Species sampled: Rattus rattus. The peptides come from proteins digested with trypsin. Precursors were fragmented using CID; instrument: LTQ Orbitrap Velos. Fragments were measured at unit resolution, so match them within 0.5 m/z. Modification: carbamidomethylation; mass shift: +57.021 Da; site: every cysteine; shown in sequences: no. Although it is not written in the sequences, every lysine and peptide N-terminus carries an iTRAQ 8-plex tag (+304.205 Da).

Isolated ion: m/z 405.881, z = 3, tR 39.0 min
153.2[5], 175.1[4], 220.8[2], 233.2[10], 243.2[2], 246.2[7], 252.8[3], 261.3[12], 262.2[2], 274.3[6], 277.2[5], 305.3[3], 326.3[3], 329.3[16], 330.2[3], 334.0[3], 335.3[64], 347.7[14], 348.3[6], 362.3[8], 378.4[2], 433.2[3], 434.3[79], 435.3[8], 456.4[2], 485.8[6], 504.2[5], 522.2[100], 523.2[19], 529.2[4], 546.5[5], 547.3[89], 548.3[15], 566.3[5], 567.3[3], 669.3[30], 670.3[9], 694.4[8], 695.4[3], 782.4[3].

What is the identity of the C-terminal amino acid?
R, arginine.

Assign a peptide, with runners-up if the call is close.
ELFEM(ox)AR
Estimated probability: 98%

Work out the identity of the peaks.
175.1: y1
246.2: y2
261.3: y4^2
335.3: y5^2
347.7: b3^2
434.3: b1
435.3: b1 M+1
485.8: b5^2
504.2: y4-H2O
522.2: y4
523.2: y4 M+1
529.2: b2-H2O
547.3: b2
548.3: b2 M+1
669.3: y5
670.3: y5 M+1
694.4: b3
695.4: b3 M+1
782.4: y6